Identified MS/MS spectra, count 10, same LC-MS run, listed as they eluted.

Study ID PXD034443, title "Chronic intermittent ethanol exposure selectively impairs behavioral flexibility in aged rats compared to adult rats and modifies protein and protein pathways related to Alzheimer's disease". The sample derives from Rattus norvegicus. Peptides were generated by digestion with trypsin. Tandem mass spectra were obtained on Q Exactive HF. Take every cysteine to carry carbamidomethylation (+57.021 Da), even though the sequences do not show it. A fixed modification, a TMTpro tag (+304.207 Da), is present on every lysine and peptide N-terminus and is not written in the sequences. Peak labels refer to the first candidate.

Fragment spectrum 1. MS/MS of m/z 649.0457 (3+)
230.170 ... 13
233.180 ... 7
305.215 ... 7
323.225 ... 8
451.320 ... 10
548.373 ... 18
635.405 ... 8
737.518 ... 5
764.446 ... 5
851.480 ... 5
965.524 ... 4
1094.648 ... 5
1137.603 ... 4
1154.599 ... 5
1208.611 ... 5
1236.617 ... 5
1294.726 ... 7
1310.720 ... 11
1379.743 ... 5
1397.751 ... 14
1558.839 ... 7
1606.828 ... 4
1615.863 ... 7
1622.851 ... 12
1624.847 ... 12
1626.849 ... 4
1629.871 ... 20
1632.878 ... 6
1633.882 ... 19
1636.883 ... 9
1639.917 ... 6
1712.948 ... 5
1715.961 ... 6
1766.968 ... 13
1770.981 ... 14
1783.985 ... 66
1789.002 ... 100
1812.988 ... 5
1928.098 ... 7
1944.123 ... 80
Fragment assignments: y1 = 451.320 | y2 = 548.373 | y3 = 635.405 | y4 = 764.446 | y5 = 851.480 | y6 = 965.524 | y8 = 1208.611 | b1 = 737.518 | b4 = 1094.648 | b6 = 1310.720 | b7 = 1397.751 | b7-18 = 1379.743 | intact tag = 305.215
Leading candidate: KNENSESPK
Assignment confidence: very strong, 99%
Protein match: RNA binding motif protein 28 (Rbm28, D4A5K7) | Position in protein: 72-80

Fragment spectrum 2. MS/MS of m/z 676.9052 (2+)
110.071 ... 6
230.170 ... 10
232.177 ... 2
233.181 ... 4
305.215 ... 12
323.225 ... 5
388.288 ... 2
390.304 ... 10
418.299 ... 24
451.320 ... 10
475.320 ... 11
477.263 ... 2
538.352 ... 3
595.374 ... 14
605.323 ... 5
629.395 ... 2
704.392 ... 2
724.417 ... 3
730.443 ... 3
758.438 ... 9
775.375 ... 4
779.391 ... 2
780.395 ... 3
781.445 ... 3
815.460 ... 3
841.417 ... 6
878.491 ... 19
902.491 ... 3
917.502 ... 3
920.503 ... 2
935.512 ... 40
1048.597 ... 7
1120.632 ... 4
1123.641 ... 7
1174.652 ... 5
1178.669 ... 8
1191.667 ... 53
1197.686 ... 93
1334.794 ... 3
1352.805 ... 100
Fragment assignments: y1 = 451.320 | y2 = 538.352 | y3 = 595.374 | y4 = 724.417 | y5 = 781.445 | y6 = 878.491 | y7 = 935.512 | b1 = 418.299 | b2 = 475.320 | b4 = 629.395 | b5 = 758.438 | b6 = 815.460 | b7 = 902.491 | y7-18 = 917.502 | a1 = 390.304 | a5 = 730.443 | precursor = 1352.805 | intact tag = 305.215
Leading candidate: LGPGEGSK
Assignment confidence: very strong, 99%
Protein match: GRB10 interacting GYF protein 1 (Gigyf1, A0ABK0LD97) | Position in protein: 1049-1056

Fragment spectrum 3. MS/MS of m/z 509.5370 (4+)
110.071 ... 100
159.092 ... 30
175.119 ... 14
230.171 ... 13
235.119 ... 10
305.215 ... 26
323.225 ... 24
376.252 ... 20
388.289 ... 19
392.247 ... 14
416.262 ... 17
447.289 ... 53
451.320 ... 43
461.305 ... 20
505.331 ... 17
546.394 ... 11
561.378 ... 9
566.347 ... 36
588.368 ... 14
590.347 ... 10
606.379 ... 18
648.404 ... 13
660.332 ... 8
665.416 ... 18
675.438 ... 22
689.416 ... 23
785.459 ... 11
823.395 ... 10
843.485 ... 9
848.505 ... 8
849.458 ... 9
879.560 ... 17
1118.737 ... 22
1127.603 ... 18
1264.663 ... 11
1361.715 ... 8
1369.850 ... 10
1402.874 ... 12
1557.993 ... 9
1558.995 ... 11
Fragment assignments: y1 = 451.320 | y4 = 849.458 | b1 = 376.252 | b2 = 447.289 | b4 = 689.416 | y3-64 = 648.404 | y4-64 = 785.459 | H immonium = 110.071 | intact tag = 305.215
Leading candidate: AALEAQNALHNM(ox)K
Assignment confidence: strong, 90%
Protein match: CUGBP Elav-like family member 1 (Celf1, Q4QQT3) | Position in protein: 71-83

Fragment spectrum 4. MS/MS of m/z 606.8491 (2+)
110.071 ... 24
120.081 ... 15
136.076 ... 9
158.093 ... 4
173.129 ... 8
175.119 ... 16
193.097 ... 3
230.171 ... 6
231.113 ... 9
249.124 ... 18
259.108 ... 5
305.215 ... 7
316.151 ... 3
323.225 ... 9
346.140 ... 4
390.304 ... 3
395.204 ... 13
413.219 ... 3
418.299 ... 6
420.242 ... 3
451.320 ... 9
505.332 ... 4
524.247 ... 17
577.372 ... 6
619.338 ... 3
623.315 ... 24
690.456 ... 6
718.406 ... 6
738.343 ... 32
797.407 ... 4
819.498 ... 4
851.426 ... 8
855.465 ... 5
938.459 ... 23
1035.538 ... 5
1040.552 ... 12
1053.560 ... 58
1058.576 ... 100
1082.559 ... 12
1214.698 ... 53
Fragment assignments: y1 = 175.119 | y3 = 395.204 | y4 = 524.247 | b1 = 418.299 | b2 = 505.332 | y1-17 = 158.093 | a1 = 390.304 | Y immonium = 136.076 | intact tag = 305.215
Leading candidate: ISALEGYR
Assignment confidence: strong, 90%

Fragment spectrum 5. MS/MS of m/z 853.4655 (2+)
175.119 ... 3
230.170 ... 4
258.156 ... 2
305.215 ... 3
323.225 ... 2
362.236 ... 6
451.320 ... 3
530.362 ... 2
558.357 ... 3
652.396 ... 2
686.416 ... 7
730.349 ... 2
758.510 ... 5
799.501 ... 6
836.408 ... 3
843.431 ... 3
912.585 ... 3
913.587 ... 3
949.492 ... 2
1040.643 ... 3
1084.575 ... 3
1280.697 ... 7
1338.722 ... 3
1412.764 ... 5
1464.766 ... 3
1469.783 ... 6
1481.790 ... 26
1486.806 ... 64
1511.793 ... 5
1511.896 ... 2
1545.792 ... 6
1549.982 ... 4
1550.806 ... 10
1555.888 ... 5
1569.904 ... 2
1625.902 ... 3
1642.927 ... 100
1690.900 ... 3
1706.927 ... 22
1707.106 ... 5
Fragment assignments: y1 = 175.119 | b1 = 362.236 | b3 = 558.357 | b4 = 686.416 | b5 = 799.501 | b6 = 912.585 | b7 = 1040.643 | y2-64 = 258.156 | y6-64 = 730.349 | y7-64 = 843.431 | y9-64 = 1084.575 | y11-64 = 1280.697 | a3 = 530.362 | intact tag = 305.215 | b6 M+1 = 913.587
Leading candidate: GPVQLIQQSEM(ox)R
Assignment confidence: strong, 90%

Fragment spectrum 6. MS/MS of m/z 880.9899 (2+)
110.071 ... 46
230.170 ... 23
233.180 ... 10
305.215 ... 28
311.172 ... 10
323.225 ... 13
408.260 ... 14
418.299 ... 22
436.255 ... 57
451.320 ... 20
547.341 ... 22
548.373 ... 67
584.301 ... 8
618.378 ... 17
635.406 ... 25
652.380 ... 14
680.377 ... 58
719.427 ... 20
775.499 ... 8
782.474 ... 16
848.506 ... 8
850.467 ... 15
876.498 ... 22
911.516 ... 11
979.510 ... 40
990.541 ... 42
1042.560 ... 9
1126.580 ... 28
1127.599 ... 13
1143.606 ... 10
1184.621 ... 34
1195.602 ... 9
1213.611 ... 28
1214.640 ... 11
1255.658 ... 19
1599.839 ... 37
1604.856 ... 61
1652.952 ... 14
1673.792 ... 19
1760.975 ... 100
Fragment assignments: y1 = 451.320 | y2 = 548.373 | y3 = 635.406 | y4 = 782.474 | y5 = 911.516 | y6 = 1042.560 | y7 = 1143.606 | y8 = 1214.640 | b1 = 418.299 | b2 = 547.341 | b3 = 618.378 | b4 = 719.427 | b5 = 850.467 | b6 = 979.510 | b7 = 1126.580 | b8 = 1213.611 | b8-18 = 1195.602 | precursor = 1760.975 | intact tag = 305.215
Leading candidate: LEATMEFSPK
Assignment confidence: very strong, 99%

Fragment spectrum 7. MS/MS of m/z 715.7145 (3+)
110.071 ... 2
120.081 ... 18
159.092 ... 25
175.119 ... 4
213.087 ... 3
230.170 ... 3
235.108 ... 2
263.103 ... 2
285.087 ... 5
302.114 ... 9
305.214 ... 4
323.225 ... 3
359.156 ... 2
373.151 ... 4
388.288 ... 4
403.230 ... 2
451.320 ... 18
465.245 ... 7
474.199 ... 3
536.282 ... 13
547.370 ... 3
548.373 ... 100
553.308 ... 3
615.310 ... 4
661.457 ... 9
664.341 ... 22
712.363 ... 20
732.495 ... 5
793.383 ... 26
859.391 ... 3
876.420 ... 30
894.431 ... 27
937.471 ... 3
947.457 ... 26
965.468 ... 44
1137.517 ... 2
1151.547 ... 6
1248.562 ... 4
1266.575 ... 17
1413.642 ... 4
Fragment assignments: y1 = 451.320 | y2 = 548.373 | y3 = 661.457 | y4 = 732.495 | b1 = 465.245 | b2 = 536.282 | b3 = 664.341 | b4 = 793.383 | b5 = 894.431 | b6 = 965.468 | b7 = 1151.547 | b8 = 1266.575 | b9 = 1413.642 | b5-18 = 876.420 | b6-18 = 947.457 | b8-18 = 1248.562 | a6 = 937.471 | int. DF-28 = 235.108 | int. DF = 263.103 | int. WD = 302.114 | int. QET = 359.156 | int. AWD = 373.151 | int. TAWD = 474.199 | F immonium = 120.081 | W immonium = 159.092 | intact tag = 305.214
Leading candidate: CAQETAWDFALPK
Assignment confidence: very strong, 99%

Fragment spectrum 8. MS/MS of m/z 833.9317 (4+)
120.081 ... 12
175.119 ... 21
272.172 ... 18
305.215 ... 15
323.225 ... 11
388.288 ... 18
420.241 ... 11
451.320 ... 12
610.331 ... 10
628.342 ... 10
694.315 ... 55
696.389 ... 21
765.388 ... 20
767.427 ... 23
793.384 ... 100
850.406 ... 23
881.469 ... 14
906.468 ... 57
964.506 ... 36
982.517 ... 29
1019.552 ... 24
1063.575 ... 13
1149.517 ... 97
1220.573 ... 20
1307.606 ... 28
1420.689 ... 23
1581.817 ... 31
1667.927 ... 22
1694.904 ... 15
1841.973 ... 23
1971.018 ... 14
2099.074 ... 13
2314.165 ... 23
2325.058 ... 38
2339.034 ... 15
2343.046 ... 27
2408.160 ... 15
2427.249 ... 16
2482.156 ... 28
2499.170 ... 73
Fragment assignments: y1 = 175.119 | y2 = 272.172 | y8 = 850.406 | y11 = 1149.517 | y12 = 1581.817 | y13 = 1694.904 | y14 = 1841.973 | y15 = 1971.018 | y16 = 2099.074 | y19 = 2314.165 | y20 = 2427.249 | b1 = 420.241 | b3 = 694.315 | b4 = 793.384 | b5 = 906.468 | b6 = 1019.552 | a4 = 765.388 | F immonium = 120.081 | intact tag = 305.215
Leading candidate: DCNVILGSAQEFLKPSDSFSAGEPR
Assignment confidence: very strong, 99%

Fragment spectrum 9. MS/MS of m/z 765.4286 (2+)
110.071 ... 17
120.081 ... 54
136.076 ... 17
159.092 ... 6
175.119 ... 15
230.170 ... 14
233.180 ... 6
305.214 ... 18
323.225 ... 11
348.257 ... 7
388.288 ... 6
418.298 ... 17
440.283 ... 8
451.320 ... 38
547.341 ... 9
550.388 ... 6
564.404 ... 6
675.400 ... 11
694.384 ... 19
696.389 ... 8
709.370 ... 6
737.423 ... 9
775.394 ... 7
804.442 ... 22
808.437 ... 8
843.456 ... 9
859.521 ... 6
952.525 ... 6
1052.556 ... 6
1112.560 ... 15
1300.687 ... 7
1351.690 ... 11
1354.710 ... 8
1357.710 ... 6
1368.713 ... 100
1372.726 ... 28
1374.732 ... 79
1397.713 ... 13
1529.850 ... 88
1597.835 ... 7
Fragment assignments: y1 = 175.119 | y8 = 952.525 | y9 = 1112.560 | b1 = 418.298 | b3 = 709.370 | b4 = 808.437 | precursor = 1529.850 | F immonium = 120.081 | intact tag = 305.214
Leading candidate: LCMVSLSLFR
Assignment confidence: very strong, 99%
Protein match: FHF complex subunit HOOK-interacting protein 1B (Fhip1b, Q66H54) | Position in protein: 398-407

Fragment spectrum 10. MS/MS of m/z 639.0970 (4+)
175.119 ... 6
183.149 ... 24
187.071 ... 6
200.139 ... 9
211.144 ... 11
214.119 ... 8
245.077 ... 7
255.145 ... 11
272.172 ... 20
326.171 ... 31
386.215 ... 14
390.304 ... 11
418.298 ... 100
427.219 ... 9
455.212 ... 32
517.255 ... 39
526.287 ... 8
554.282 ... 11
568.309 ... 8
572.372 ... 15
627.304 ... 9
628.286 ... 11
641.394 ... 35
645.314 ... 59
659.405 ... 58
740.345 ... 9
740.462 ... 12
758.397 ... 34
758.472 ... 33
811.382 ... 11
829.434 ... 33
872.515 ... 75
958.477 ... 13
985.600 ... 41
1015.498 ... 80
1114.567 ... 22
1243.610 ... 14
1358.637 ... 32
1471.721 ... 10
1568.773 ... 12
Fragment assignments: y1 = 175.119 | y2 = 272.172 | y3 = 386.215 | y4 = 517.255 | y5 = 645.314 | y6 = 758.397 | y7 = 829.434 | y8 = 958.477 | y9 = 1015.498 | y10 = 1114.567 | y11 = 1243.610 | y12 = 1358.637 | y13 = 1471.721 | y14 = 1568.773 | b1 = 418.298 | b3 = 572.372 | b4 = 659.405 | b5 = 758.472 | b6 = 872.515 | b7 = 985.600 | y2-17 = 255.145 | y5-17 = 628.286 | b4-18 = 641.394 | b5-18 = 740.462 | a1 = 390.304 | int. IP-28 = 183.149 | int. GE = 187.071 | int. IP = 211.144 | int. VN = 214.119 | int. DE = 245.077 | int. PLD = 326.171 | int. PLDE = 455.212 | int. PLDEV = 554.282 | int. PGSVNI = 568.309
Leading candidate: IPGSVNIPLDEVGEALQMNPR
Assignment confidence: very strong, 99%
Protein match: Thiosulfate sulfurtransferase like domain containing 3 (Tstd3, A0ABK0LHM8) | Position in protein: 74-94